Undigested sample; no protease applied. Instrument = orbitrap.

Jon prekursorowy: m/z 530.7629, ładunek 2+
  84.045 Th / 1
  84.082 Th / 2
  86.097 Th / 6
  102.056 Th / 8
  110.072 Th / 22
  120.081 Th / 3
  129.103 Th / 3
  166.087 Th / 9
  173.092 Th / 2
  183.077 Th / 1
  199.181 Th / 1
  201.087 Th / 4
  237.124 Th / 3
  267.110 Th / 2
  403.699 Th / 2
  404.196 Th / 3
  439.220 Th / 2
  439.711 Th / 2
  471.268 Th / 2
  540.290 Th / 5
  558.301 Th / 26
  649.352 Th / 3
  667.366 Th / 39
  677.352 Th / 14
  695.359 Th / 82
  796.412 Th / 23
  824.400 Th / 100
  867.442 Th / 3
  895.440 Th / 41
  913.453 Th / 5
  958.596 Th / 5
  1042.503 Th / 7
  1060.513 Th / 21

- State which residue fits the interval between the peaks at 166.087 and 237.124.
  The observed gap, 71.037, agrees with the residue mass of alanine (A), 71.037.

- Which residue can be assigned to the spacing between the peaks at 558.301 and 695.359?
  Observed difference: 137.058. Matching residue: histidine (H). Residue mass: 137.059.

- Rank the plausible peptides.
  RLNSSHEAF
Estimated probability: 99%
Other possibilities: nothing close

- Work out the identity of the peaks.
  824.40 (b7), 695.36 (b6), 895.44 (b8), 667.37 (a6), 558.30 (b5), 796.41 (a7), 110.07 (immonium H), 1060.51 (precursor), 677.35 (b6-H2O), 166.09 (y1), 102.06 (immonium E), 86.10 (immonium L/I), 540.29 (b5-H2O), 201.09 (internal-EA), 237.12 (y2), 120.08 (immonium F), 867.44 (a8), 404.20 (b7-NH3²⁺), 173.09 (internal-EA-CO), 403.70 (b7-H2O²⁺), 267.11 (internal-HE), 471.27 (b4), 439.22 (b8-H2O²⁺), 439.71 (b8-NH3²⁺), 84.05 (immonium E-H2O), 183.08 (internal-EA-H2O)

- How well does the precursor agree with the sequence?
  Error +1.4 ppm vs. calculated m/z 530.7622.

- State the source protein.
  Dual serine/threonine and tyrosine protein kinase (DSTYK, Q6XUX3), residues 592 to 600.